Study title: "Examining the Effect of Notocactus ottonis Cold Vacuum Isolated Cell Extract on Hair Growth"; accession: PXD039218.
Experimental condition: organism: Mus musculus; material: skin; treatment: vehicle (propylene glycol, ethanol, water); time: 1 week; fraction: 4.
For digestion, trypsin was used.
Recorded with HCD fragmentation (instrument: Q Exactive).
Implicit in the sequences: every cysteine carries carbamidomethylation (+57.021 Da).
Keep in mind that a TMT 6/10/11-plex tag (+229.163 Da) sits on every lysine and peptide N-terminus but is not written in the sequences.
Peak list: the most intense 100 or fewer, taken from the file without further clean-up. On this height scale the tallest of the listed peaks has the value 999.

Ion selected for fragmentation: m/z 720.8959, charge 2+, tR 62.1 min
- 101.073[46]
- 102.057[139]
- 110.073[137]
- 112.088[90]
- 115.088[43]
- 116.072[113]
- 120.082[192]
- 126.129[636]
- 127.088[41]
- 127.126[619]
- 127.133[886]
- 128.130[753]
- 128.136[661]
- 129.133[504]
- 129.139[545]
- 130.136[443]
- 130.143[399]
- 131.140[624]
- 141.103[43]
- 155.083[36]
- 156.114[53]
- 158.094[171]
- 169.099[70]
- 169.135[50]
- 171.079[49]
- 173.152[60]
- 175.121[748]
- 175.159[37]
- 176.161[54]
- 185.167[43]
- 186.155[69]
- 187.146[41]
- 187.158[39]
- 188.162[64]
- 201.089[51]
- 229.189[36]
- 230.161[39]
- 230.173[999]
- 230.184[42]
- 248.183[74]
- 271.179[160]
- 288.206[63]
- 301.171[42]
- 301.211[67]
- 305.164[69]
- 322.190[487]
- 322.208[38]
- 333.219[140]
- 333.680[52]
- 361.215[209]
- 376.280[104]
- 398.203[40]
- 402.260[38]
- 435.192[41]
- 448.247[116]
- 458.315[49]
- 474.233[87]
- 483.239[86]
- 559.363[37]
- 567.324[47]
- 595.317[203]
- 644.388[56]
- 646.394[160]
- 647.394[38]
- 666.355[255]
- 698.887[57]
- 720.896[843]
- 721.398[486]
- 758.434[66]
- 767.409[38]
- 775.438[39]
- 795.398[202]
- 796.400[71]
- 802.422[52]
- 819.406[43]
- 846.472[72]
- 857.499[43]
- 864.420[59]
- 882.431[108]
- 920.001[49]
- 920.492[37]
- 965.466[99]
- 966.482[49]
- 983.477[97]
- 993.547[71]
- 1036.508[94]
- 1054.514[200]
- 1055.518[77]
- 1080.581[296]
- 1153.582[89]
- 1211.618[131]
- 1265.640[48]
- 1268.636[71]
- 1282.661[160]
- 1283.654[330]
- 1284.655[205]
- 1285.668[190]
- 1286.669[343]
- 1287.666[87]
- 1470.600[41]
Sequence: MSFAESTAVLR - 99%
Modified residues: only the fixed ones | Molecular formula: C60[13C]4H106N15[15N]O19S | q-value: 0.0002 | Protein: Titin (Ttn, A2ASS6) | Neutral mass: 1439.777 Da | Order not shown by the fragments: none
Peak assignments: 175.12 (y1) | 288.21 (y2) | 458.32 (y4) | 559.36 (y5) | 646.39 (y6) | 775.44 (y7) | 846.47 (y8) | 993.55 (y9) | 1080.58 (y10) | 361.22 (b1) | 448.25 (b2) | 595.32 (b3) | 666.36 (b4) | 795.40 (b5) | 882.43 (b6) | 983.48 (b7) | 1054.51 (b8) | 1153.58 (b9) | 158.09 (y1-NH3) | 271.18 (y2-NH3) | 864.42 (b6-H2O) | 965.47 (b7-H2O) | 1036.51 (b8-H2O) | 333.22 (a1) | 567.32 (a3) | 767.41 (a5) | 720.90 (p++) | 201.09 (int. AE) | 435.19 (int. SFAE) | 102.06 (immonium E) | 112.09 (immonium R-NH3) | 120.08 (immonium F) | 230.17 (tag ion) | 126.13 (reporter ion) | 127.13 (reporter ion) | 127.13 (reporter ion) | 128.13 (reporter ion) | 128.14 (reporter ion) | 129.13 (reporter ion) | 129.14 (reporter ion) | 130.14 (reporter ion) | 130.14 (reporter ion) | 131.14 (reporter ion) | 647.39 (y6 isotope) | 721.40 (p++ isotope) | 796.40 (b5 isotope) | 1055.52 (b8 isotope)